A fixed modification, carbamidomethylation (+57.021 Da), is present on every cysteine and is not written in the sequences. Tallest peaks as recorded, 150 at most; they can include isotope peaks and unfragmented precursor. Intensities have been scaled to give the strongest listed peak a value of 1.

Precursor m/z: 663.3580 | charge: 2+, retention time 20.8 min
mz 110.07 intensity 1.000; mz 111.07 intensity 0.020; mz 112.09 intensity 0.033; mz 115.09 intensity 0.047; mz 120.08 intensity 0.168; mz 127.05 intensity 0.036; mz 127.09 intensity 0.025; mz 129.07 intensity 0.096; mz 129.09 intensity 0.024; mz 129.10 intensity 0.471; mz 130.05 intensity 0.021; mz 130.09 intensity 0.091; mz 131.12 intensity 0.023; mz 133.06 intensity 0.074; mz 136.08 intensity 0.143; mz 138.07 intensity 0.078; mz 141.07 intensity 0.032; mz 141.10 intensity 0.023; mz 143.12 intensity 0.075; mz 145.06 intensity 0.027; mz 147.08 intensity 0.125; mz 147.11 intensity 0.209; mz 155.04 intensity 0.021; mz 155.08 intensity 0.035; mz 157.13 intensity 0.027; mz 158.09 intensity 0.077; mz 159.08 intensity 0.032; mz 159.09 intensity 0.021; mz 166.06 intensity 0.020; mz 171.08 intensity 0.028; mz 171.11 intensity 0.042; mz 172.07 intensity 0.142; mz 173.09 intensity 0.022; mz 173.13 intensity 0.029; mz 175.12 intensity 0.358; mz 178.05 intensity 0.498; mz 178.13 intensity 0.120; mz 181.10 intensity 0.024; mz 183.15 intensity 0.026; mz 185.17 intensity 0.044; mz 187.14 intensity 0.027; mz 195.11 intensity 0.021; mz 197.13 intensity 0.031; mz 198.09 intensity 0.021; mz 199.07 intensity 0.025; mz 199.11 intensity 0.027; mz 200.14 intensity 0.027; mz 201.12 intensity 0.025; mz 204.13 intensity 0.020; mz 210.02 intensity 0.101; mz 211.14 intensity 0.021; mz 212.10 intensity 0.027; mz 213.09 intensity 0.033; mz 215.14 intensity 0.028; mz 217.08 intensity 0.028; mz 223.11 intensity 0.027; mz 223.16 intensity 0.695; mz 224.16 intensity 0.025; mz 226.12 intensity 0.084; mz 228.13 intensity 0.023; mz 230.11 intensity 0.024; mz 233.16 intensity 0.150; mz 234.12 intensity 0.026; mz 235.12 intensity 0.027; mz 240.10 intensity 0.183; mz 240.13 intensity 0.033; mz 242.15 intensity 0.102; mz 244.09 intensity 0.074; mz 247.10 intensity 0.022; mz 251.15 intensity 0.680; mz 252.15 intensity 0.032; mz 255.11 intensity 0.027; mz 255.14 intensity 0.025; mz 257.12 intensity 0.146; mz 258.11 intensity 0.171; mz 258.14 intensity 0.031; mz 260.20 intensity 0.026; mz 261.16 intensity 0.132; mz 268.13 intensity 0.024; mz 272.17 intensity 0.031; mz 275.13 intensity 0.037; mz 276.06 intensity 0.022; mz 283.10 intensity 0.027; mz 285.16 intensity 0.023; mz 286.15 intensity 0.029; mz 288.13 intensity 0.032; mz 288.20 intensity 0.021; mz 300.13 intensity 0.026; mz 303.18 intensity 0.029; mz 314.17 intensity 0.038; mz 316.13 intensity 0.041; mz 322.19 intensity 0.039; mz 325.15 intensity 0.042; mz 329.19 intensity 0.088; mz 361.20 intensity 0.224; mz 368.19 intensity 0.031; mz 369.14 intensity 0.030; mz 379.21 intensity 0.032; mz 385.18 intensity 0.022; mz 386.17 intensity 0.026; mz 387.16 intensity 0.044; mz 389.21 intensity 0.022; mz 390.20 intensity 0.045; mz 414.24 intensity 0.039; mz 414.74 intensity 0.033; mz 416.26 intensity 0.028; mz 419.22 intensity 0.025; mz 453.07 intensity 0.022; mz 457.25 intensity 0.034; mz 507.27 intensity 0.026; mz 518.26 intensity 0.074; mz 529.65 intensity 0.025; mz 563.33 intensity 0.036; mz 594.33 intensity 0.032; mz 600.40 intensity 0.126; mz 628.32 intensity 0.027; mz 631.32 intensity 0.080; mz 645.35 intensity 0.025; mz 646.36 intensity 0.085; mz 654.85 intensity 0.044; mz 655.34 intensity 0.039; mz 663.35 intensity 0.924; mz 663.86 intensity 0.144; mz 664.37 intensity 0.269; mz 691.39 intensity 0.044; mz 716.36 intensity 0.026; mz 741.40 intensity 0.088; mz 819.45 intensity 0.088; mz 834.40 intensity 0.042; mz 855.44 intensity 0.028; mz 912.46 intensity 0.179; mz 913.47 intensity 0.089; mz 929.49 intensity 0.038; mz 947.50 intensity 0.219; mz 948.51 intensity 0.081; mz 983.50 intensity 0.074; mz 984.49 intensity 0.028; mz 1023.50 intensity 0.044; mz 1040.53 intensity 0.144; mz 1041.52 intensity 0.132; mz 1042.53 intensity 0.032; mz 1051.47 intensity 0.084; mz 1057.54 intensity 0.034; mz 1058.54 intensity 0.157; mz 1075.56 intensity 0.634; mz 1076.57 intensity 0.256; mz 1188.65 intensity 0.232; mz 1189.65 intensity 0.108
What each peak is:
y1 +R	175.12
y2 +Q	303.18
y3 +L	416.26
y4 +F	563.33
y5 +Q	691.39
y6 +Q	819.45
y7 +Q	947.50
y8 +Q	1075.56
y9 +L	1188.65
b2 +HL	251.15
b3 +Q	379.21
b4 +Q	507.27
y1-NH3	158.09
y2-NH3	286.15
y8-NH3	1058.54
b3-H2O	361.20
a2	223.16
FL-CO internal	233.16
LQ internal	242.15
QQ internal	257.12
FL internal	261.16
imm H	110.07
imm R-NH3	112.09
imm F	120.08
imm H 13C	111.07
a2 13C	224.16
b2 13C	252.15
y7 13C	948.51
y8 13C	1076.57
y9 13C	1189.65
Candidate: HLQQQQFLQR
Match probability: 99%
Alternative assignments: none
Modifications: none | Molecular formula: C58H92N20O16 | Calculated mass: 1324.7000 Da | Precursor mass error: +1.1 ppm | Cleavages seen: 9 of 9 | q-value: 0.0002 | Source protein: Mastermind-like protein 1 (MAML1, Q92585) | Position in protein: 640-649 | Species: Homo sapiens | Order not fixed by the main ion series: none

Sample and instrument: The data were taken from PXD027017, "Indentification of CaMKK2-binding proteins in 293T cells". Source species: Homo sapiens. Affinity pull-down of Flag-tagged CaMKK2 from 293T cells under cystine starvation to identify CaMKK2-binding proteins. Flag-CaMKK2 immunoprecipitate is compared with an empty vector Flag control. Experimental condition: strain: HEK293T; material: cells; genotype: Flag empty vector; treatment: pull-down control (Flag empty vector); extract: anti-Flag immunoprecipitate. Protein cleavage by trypsin. Instrument and fragmentation method: Q Exactive, HCD.